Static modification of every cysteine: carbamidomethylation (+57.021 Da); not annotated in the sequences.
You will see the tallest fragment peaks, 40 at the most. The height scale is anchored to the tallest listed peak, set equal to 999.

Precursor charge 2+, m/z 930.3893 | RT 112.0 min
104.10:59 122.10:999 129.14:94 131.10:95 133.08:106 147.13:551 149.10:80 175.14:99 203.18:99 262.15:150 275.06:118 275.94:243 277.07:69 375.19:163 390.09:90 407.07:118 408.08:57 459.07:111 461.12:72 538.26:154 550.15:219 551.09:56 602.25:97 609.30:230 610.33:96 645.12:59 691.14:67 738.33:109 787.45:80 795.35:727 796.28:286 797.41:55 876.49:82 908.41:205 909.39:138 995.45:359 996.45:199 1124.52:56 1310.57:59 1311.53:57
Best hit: DCNCWESLGEAYLSR [confident]
Chemical formula: C77H114N22O28S2 | Bond coverage: 13 of 14 | Neutral mass: 1858.764 Da
Explained peaks: 175.14 [y1] | 262.15 [y2] | 275.94 [b2] | 375.19 [y3] | 390.09 [b3] | 538.26 [y4] | 550.15 [b4] | 551.09 [b4+i] | 609.30 [y5] | 610.33 [y5+i] | 738.33 [y6] | 795.35 [y7] | 796.28 [y7+i] | 908.41 [y8] | 909.39 [y8+i] | 995.45 [y9] | 996.45 [y9+i] | 1124.52 [y10] | 1310.57 [y11] | 1311.53 [y11+i]

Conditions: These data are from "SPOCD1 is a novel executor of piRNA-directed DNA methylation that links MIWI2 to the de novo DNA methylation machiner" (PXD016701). The origin of the sample is Mus musculus. The peptides result from digestion with trypsin. Precursors were fragmented using HCD; instrument: Orbitrap Fusion Lumos. The fragment scans are low resolution (about ±0.5 m/z).